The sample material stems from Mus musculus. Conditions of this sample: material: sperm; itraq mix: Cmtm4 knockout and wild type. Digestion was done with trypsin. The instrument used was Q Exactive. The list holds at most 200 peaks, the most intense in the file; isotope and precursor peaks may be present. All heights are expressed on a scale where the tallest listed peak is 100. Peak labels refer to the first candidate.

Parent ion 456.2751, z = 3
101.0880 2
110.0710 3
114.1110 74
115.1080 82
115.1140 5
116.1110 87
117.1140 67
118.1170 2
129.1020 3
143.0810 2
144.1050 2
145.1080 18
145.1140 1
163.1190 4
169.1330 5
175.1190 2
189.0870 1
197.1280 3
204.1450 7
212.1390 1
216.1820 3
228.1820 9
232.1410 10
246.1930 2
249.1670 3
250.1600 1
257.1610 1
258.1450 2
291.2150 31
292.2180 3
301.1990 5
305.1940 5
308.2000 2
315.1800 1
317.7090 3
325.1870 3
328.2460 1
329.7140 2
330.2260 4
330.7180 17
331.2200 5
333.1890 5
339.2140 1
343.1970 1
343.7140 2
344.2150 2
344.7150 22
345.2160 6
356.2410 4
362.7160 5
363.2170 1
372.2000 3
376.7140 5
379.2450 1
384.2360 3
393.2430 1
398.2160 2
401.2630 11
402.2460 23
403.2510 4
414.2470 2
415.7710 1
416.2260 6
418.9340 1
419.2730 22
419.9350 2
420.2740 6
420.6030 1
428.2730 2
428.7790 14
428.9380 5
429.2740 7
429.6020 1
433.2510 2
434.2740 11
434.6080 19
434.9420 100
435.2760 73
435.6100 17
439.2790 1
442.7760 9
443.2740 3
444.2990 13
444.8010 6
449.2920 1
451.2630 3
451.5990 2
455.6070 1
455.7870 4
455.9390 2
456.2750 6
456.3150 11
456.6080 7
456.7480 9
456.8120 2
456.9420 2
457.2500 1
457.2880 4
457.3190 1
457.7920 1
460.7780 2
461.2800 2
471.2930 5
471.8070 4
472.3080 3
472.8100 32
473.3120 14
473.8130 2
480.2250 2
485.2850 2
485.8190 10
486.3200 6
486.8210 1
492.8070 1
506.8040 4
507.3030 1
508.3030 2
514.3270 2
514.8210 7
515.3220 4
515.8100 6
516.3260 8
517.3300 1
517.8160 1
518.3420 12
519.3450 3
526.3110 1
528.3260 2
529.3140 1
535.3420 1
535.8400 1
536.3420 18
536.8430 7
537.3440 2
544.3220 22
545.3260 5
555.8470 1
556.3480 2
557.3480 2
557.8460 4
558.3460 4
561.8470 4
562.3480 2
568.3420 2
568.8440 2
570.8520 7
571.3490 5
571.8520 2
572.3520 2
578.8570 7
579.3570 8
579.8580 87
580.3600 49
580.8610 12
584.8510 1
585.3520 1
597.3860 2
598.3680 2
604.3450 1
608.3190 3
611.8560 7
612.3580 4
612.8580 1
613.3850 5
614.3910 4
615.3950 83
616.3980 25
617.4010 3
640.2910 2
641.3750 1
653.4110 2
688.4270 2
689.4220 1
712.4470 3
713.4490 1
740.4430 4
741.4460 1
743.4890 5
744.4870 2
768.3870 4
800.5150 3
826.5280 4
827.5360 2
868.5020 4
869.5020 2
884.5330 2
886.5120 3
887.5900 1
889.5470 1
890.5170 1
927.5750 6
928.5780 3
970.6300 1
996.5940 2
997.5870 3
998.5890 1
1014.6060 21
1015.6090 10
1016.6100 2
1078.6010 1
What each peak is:
- y1, 291.2150
- y2, 419.2730
- y3, 518.3420
- y4, 615.3950
- y4 2+, 308.2000
- y5, 887.5900
- y5 2+, 444.2990
- y6 2+, 517.8160
- y7 2+, 568.3420
- b1, 232.1410
- b2, 333.1890
- b3, 480.2250
- b4 2+, 376.7140
- y2-H2O, 401.2630
- y2-NH3, 402.2460
- y4-H2O, 597.3860
- y4-NH3, 598.3680
- y6-CH4SO, 970.6300
- y6-CH4SO 2+, 485.8190
- y7-CH4SO 2+, 536.3420
- b2-H2O, 315.1800
- b3-CH4SO, 416.2260
- b4-CH4SO, 688.4270
- a1, 204.1450
- a2, 305.1940
- precursor-CH4SO 3+, 434.9420
- precursor 3+, 456.2750
- internal PVQ, 325.1870
- tag ion, 145.1080
- reporter ion, 114.1110
- reporter ion, 115.1080
- reporter ion, 115.1140
- reporter ion, 116.1110
- reporter ion, 117.1140
- reporter ion M+1, 118.1170
- y1 M+1, 292.2180
- y2-NH3 M+1, 403.2510
- y2 M+1, 420.2740
- precursor-CH4SO 3+ M+1, 435.2760
- precursor-CH4SO 3+ M+2, 435.6100
- y5 2+ M+1, 444.8010
- precursor 3+ M+1, 456.6080
- precursor 3+ M+2, 456.9420
- y6-CH4SO 2+ M+1, 486.3200
- y6-CH4SO 2+ M+2, 486.8210
- y3 M+1, 519.3450
- y7-CH4SO 2+ M+1, 536.8430
- y7-CH4SO 2+ M+2, 537.3440
- y7 2+ M+1, 568.8440
- y4 M+1, 616.3980
- y4 M+2, 617.4010
Possible peptides:
* [iTRAQ4plex]-STM[Oxidation]K[iTRAQ4plex]PVQK[iTRAQ4plex] (confidence 99%)
Molecular formula: C51[13C]9H107N14[15N]3O16S | Monoisotopic mass: 1365.8015 Da | Error: +1.4 ppm | Share of listed intensity explained: 55% | Backbone bonds with an ion: 7 of 7 | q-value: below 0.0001 | Measured neutral mass: 1365.803 Da | Order not shown by the fragments: none